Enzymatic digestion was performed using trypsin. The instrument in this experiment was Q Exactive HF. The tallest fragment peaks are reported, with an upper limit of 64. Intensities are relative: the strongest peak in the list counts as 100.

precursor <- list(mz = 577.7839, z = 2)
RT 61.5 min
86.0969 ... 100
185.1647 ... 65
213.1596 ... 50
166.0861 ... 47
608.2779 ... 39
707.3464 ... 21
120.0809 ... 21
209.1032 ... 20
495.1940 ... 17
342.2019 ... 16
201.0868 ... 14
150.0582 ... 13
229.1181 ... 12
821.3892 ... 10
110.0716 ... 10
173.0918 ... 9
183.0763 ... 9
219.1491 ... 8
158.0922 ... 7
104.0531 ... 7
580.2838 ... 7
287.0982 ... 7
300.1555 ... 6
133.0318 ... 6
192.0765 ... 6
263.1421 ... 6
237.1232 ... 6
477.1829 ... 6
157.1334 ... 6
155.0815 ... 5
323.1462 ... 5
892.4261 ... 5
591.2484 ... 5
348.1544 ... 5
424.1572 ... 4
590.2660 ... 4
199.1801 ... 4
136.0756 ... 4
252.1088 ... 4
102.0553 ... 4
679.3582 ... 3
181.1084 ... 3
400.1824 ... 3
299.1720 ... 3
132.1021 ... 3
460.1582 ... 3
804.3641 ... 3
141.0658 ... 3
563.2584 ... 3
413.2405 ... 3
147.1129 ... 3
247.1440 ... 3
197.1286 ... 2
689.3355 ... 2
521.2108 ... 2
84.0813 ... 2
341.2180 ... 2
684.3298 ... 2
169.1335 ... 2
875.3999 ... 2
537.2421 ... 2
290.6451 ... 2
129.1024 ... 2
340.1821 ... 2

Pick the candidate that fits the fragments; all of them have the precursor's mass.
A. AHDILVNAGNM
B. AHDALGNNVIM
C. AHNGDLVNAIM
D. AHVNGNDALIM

(C)
b and y ion matches: 2 for A, 4 for B, 9 for C and 4 for D.

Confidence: very high
Ions assigned:
86.0969,L/I immonium
185.1647,int. LV-CO
213.1596,int. LV
608.2779,b6
707.3464,b7
209.1032,b2
495.1940,b5
150.0582,y1
229.1181,int. DL
821.3892,b8
110.0716,H immonium
104.0531,M immonium
580.2838,a6
287.0982,int. NGD
263.1421,y2
477.1829,b5-H2O
323.1462,b3
892.4261,b9
591.2484,b6-NH3
424.1572,int. HNGD
590.2660,b6-H2O
252.1088,int. HN
181.1084,a2
400.1824,int. NGDL
299.1720,int. NAI
804.3641,b8-NH3
689.3355,b7-H2O
875.3999,b9-NH3